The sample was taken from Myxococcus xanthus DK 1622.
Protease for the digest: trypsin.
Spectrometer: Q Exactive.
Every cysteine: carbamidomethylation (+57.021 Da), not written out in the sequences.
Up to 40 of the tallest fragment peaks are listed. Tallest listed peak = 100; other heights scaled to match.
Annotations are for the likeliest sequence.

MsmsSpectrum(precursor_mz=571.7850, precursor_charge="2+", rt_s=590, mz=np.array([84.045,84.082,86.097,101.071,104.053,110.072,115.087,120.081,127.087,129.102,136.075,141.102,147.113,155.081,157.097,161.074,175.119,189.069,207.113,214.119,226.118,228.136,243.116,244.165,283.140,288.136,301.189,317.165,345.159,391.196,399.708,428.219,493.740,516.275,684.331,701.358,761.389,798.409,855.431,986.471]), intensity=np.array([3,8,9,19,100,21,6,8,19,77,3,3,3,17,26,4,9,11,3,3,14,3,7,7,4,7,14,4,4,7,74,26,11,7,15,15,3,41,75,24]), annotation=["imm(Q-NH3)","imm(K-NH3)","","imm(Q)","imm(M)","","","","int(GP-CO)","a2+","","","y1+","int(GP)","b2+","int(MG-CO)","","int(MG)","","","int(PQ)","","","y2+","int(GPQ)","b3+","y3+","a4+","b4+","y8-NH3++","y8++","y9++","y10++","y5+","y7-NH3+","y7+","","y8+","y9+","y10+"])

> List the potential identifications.
GVMGPQGSQGPK
Confidence in the match: 0.99

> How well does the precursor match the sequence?
The error is +0.4 ppm relative to the theoretical m/z of 571.7848.

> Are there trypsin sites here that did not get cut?
No site was missed.

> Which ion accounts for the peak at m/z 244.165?
The peak at m/z 244.165 is y2+: the last 2 residues (PK), charge 1+.

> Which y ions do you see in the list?
y1, y2, y3, y5, y7, y8, y9 and y10.